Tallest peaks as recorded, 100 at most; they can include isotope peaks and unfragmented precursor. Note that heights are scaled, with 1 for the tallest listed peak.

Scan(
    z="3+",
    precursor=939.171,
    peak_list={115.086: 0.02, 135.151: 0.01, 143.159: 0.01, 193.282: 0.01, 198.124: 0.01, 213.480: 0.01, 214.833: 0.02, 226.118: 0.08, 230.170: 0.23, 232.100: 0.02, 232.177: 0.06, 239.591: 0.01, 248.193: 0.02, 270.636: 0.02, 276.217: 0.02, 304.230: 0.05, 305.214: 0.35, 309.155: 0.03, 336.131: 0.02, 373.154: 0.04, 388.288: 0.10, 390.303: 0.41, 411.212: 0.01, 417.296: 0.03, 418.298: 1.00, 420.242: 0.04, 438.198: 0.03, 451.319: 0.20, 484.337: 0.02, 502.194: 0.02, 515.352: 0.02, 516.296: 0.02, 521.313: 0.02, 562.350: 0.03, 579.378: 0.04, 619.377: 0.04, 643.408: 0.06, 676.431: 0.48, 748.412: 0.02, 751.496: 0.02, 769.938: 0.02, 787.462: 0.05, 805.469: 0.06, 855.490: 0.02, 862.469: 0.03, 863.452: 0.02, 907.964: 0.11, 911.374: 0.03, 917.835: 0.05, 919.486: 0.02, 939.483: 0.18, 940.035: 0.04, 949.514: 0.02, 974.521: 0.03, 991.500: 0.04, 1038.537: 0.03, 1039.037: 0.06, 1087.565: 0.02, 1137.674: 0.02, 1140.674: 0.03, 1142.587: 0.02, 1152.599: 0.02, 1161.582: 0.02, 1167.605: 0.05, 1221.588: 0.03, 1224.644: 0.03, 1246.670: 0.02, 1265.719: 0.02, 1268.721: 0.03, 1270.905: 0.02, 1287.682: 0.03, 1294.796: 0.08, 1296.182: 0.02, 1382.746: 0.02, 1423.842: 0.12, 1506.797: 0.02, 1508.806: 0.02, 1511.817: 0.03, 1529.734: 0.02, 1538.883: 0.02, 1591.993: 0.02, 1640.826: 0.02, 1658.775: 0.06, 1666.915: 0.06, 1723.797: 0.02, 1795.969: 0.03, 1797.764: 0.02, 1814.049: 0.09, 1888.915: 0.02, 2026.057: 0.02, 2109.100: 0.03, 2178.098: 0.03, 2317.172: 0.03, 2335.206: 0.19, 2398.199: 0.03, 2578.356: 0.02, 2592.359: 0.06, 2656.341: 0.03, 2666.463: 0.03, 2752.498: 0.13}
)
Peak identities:
418.298,b1
676.431,y3
390.303,a1
305.214,intact tag
451.319,y1
1423.842,y7
1294.796,y6
226.118,PQ internal
805.469,y4
643.408,b3
1666.915,y10
917.835,precursor-CH4SO+++
787.462,y4-H2O
373.154,PQM[Oxidation] internal
619.377,EGK[TMTpro] internal
579.378,y2
1795.969,y11
2398.199,y16
2109.100,y14-CH4SO
562.350,y2-NH3
502.194,PQM[Oxidation]E internal
748.412,EGK[TMTpro]E internal
2026.057,y13
855.490,b5-CH4SO
515.352,b2
769.938,y8++
919.486,b5
198.124,PQ-CO internal
135.151,tag reporter
Potential peptides:
1) [TMTpro]-LPQM[Oxidation]ETEGADEGK[TMTpro]EPQK[TMTpro] | 0.99
Elemental formula: C102[13C]21H202N24[15N]6O41S; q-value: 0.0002; Organism: Mus musculus; Order not shown by the fragments: G8-A9, G12-K13

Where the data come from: The origin of the sample is Mus musculus. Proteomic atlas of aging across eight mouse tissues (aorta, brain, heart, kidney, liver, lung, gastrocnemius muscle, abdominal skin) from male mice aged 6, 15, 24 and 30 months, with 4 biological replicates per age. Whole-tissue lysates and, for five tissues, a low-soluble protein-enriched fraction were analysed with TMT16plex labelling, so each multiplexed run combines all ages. Conditions of this sample: strain: C57BL/6J; genotype: wild type; mixed in run: ages 6, 15, 24 and 30 months. The sample was digested using trypsin. Analysis was carried out on Orbitrap Fusion Lumos.